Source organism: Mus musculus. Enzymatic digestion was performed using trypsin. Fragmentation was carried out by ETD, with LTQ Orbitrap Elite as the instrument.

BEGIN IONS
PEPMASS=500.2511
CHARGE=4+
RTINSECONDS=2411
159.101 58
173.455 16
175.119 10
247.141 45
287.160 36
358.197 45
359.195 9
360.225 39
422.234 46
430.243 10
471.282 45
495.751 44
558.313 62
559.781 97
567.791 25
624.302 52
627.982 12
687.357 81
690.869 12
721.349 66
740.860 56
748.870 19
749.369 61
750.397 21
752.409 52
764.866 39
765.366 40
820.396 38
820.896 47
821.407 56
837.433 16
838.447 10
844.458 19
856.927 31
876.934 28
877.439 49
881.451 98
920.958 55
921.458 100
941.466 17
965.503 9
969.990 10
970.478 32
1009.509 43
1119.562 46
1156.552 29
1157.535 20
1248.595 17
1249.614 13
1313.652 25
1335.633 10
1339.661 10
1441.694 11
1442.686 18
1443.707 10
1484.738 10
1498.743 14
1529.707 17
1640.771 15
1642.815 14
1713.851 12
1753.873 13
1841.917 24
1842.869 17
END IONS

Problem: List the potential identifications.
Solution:
- TQLAPHSEQM[Oxidation]RESLAQR | 0.99

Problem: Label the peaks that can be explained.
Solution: z(1)+ at 159.101; y(1)+ at 175.119; c(2)+ at 247.141; z(2)+ at 287.160; z(3)+ at 358.197; c(3)+ at 360.225; z(7)++ at 422.234; z(4)+ at 471.282; z(8)++ at 495.751; z(5)+ at 558.313; z(9)++ at 559.781; z(10)++ at 624.302; z(6)+ at 687.357; c(12)++ at 721.349; c(7)+ at 752.409; c(13)++ at 764.866; c(13)++ isotope at 765.366; z(14)++ at 820.396; z(14)++ isotope at 820.896; c(14)++ at 821.407; c(15)++ at 856.927; z(15)++ at 876.934; z(15)++ isotope at 877.439; c(8)+ at 881.451; c(16)++ at 920.958; c(16)++ isotope at 921.458; c(9)+ at 1009.509; z(9)+H+ at 1119.562; c(10)+ at 1156.552; z(11)+H+ at 1335.633; c(12)+ at 1441.694; c(12)+ isotope at 1442.686; z(15)+H+ at 1753.873

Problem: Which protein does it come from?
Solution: Apolipoprotein A-I (Apoa1, Q00623), residues 184 to 200.

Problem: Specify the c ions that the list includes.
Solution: c2, c3, c7, c8, c9, c10, c12, c13, c14, c15 and c16.

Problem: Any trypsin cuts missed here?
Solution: Uncut after R11; total 1.